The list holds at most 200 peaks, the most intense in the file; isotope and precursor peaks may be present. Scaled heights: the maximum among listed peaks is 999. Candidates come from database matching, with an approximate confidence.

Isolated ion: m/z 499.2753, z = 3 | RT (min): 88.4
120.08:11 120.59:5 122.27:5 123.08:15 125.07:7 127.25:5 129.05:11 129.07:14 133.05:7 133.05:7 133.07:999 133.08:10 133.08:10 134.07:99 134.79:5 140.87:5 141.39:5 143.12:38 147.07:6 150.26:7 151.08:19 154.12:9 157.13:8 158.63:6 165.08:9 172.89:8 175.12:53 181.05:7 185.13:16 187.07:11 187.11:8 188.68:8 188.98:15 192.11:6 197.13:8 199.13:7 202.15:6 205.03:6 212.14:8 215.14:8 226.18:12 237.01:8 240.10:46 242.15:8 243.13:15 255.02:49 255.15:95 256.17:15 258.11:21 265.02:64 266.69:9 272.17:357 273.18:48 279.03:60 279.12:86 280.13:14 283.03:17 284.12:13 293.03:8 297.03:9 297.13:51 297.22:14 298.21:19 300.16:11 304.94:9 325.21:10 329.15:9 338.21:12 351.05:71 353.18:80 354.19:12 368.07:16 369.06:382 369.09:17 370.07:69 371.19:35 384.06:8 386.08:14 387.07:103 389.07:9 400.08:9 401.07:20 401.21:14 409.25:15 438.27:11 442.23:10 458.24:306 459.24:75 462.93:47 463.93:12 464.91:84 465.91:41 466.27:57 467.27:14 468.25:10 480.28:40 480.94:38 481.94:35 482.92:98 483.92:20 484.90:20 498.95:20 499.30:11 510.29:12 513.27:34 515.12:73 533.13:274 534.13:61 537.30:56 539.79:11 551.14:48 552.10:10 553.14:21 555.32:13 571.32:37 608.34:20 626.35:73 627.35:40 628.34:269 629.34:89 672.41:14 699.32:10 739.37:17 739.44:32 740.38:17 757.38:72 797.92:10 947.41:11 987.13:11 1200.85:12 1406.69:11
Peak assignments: 175.12 is y1 +R; 272.17 is y2 +P; 401.21 is y3 +E; 458.24 is y4 +G; 571.32 is y5 +L; 628.34 is y6 +G; 757.38 is y7 +E; 258.11 is b2 +EQ; 371.19 is b3 +L; 555.32 is b5 +LA; 626.35 is b6 +A; 739.44 is b7 +L; 255.15 is y2-NH3; 192.11 is y3-H2O 2+; 739.37 is y7-H2O; 240.10 is b2-H2O; 353.18 is b3-H2O; 466.27 is b4-H2O; 537.30 is b5-H2O; 608.34 is b6-H2O; 256.17 is int LAA; 284.12 is int GEP; 298.21 is int LLA; 300.16 is int LEG; 273.18 is y2 iso1; 354.19 is b3-H2O iso1; 459.24 is y4 iso1; 467.27 is b4-H2O iso1; 627.35 is b6 iso1; 629.34 is y6 iso1
Suggested sequence: EQLLAALEGLGEPR
Probability: 99%
Elemental formula: C65H110N18O22; Calculated mass: 1494.8042 Da; Share of listed intensity explained: 35%; Taxon: Candidatus Thiodictyon; Order not shown by the fragments: E1-Q2, L4-A5

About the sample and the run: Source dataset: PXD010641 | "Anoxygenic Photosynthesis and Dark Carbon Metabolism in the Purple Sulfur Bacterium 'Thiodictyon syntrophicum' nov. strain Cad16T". The specimen is from Candidatus Thiodictyon syntrophicum str. Cad16. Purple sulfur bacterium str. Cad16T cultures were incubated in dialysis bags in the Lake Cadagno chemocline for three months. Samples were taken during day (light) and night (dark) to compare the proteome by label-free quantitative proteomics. Sample conditions: strain: Cad16T; genome: GCA_002813775.1; material: cells from in situ dialysis bag culture; medium: autotrophic Pfennig's medium II; setting: Lake Cadagno chemocline, in situ. Digestion enzyme: trypsin. Acquired on Q Exactive with HCD.